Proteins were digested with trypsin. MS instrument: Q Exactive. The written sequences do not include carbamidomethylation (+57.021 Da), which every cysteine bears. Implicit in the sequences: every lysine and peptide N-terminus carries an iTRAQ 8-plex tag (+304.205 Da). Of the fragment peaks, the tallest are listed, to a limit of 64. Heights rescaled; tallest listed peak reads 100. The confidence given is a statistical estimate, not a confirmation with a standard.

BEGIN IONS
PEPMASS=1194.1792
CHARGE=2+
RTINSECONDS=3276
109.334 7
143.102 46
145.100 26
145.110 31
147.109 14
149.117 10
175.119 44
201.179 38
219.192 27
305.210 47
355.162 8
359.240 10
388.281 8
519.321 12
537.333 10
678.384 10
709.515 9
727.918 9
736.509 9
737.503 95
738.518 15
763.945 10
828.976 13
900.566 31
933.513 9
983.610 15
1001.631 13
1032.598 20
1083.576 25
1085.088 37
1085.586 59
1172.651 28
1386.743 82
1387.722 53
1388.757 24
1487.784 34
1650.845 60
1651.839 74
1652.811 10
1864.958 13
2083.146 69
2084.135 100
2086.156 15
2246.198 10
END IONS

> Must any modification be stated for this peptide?
No, none to report.

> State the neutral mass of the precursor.
It is 2386.344 Da, since (m/z − 1.00728) × 2 gives that value.

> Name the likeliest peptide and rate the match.
KYTPQEVAMATVTALR (confidence 99%)

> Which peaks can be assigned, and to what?
2084.135 b14-17 iso1, 737.503 b1, 1386.743 y13, 1651.839 y15 iso1, 2083.146 b14-17, 1650.845 y15, 305.210 intact tag, 175.119 y1, 1487.784 y14, 900.566 b2, 1032.598 y10, 983.610 b3-18, 1001.631 b3, 828.976 b9^2, 359.240 y3, 709.515 a1, 933.513 y9, 355.162 internal PQE